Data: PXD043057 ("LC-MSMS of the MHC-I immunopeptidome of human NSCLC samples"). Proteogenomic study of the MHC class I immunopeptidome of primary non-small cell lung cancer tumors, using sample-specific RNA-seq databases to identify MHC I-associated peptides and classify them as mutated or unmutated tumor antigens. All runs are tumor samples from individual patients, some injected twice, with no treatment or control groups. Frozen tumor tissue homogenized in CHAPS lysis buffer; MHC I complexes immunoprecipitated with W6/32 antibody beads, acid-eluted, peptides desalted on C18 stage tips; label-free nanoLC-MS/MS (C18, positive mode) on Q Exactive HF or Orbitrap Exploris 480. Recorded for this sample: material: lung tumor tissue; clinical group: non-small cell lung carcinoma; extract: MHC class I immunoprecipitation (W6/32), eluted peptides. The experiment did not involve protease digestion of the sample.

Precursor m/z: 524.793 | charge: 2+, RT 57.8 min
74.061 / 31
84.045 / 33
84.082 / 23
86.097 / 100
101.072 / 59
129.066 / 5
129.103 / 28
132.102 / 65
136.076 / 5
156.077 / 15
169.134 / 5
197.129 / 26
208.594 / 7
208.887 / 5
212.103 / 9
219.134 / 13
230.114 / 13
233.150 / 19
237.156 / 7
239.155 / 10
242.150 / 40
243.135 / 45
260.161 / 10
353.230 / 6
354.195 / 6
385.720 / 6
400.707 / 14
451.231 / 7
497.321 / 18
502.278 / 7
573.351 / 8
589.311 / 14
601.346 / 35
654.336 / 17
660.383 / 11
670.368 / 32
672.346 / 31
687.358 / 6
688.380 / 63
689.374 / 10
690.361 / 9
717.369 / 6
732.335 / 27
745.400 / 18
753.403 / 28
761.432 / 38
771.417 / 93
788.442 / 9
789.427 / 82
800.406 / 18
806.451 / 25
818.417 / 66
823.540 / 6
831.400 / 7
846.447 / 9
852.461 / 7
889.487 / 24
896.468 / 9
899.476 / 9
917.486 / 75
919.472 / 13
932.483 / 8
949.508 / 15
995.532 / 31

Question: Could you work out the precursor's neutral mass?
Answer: The m/z less the proton mass (1.00728), all multiplied by 2, is 1047.571 Da.

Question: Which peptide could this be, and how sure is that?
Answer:
  VPRTFSTQI | 99%

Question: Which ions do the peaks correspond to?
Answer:
74.061: immonium T
84.045: immonium Q-NH3
86.097: immonium L/I
101.072: immonium Q
132.102: y_1
169.134: a_2
197.129: b_2
212.103: internal TQ-H2O
230.114: internal TQ
242.150: y_2-H2O
243.135: y_2-NH3
260.161: y_2
353.230: b_3
502.278: internal PRTF
573.351: a_5
589.311: internal PRTFS
601.346: b_5
660.383: a_6
670.368: b_6-H2O
688.380: b_6
690.361: internal PRTFST
761.432: a_7
771.417: b_7-H2O
789.427: b_7
852.461: y_7
889.487: a_8
899.476: b_8-H2O
917.486: b_8
932.483: y_8-NH3
949.508: y_8

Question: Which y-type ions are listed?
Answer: y1, y2, y7 and y8.